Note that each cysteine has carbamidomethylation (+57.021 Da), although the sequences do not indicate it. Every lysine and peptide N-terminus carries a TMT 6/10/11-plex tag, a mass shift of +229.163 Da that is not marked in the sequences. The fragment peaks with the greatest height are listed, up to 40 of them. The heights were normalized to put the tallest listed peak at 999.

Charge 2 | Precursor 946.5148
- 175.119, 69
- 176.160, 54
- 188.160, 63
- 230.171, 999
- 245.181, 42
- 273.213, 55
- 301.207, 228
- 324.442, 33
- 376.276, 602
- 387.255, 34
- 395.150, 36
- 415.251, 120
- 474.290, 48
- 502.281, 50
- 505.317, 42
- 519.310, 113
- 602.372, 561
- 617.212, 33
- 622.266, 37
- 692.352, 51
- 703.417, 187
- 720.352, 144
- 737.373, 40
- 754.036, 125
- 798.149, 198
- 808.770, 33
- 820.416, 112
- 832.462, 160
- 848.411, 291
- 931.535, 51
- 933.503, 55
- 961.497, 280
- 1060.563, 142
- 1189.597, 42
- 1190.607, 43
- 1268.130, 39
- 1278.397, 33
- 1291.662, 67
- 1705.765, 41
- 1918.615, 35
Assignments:
y1+ +K	376.276
y2+ +E	505.317
y3+ +P	602.372
y4+ +T	703.417
y5+ +E	832.462
y6+ +V	931.535
b1+ +A	301.207
b2+ +N	415.251
b3+ +S	502.281
b4+ +W[+31.9898]	720.352
b5+ +Q	848.411
b6+ +L	961.497
b7+ +V	1060.563
b8+ +E	1189.597
a1+	273.213
a2+	387.255
a3+	474.290
a4+	692.352
a5+	820.416
a6+	933.503
intact tag	230.171
b8+ isotope	1190.607
Match: ANSW[+31.9898]QLVETPEK
ID confidence: 90%
Mods: dioxidation on W4
Formula: C78[13C]8H136N18[15N]2O27
Calculated mass: 1891.0093 Da
Error: +3.0 ppm
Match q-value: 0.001
Protein match: Disks large-associated protein 4 (Dlgap4, B1AZP2)
Residues: 907-918
Organism: Mus musculus

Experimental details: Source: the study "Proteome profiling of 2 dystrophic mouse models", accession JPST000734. The sample is from Mus musculus. Conditions of this sample: strain: C57BL/6 background; material: tibialis anterior muscle; health: mixed: healthy and Duchenne muscular dystrophy models; time: 80 weeks of age; multiplexed genotypes: wild type, mdx, mdx52 (3 mice each); fraction: IEF fraction 60. Protease: trypsin. MS/MS on Q Exactive, fragmentation by HCD.